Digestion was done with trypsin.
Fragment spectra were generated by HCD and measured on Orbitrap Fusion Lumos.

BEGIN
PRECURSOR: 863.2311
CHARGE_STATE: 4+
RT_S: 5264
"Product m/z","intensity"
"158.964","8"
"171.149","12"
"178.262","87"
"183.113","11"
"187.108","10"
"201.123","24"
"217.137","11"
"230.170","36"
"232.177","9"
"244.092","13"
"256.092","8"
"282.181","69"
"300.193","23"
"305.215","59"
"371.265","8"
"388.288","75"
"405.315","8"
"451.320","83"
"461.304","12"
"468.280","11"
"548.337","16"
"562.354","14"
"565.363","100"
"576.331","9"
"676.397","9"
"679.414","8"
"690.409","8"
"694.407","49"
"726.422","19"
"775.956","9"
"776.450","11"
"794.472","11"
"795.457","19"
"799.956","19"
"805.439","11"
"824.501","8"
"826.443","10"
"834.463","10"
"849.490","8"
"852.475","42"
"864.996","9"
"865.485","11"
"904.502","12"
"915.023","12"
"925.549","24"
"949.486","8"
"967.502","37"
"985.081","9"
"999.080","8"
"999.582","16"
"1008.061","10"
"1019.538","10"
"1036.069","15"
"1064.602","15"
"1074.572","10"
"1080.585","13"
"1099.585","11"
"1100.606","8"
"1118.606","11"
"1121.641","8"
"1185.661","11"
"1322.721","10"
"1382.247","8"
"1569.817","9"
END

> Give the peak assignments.
451.320 [y1 +K(+304.21)], 565.363 [y2 +N], 694.407 [y3 +E], 795.457 [y4 +T], 852.475 [y5 +G], 967.502 [y6 +D], 1080.585 [y7 +L], 1322.721 [y9 +IE], 1074.572 [y13(2+)], 201.123 [b2 +LS], 300.193 [b3 +V], 925.549 [b11(2+)], 999.080 [b12(2+) +F], 1064.602 [b13(2+) +M], 1185.661 [b15(2+) +IE], 548.337 [y2-NH3], 676.397 [y3-H2O], 834.463 [y5-H2O], 949.486 [y6-H2O], 1008.061 [y12-H2O(2+)], 183.113 [b2-H2O], 282.181 [b3-H2O], 187.108 [int(SV)], 244.092 [int(DQ)], 562.354 [int(EK(+304.21))], 690.409 [int(QEK(+304.21))], 776.450 [int(EK(+304.21)VD)], 794.472 [int(VDK(+304.21)F)], 805.439 [int(DQEK(+304.21))], 824.501 [int(K(+304.21)FMI)], 826.443 [int(DK(+304.21)FM)], 305.215 [whole tag], 999.582 [b12(2+) iso1]

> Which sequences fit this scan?
LSVVDQEK(+304.21)VDK(+304.21)FMIELDGTENK(+304.21) (confidence 99%)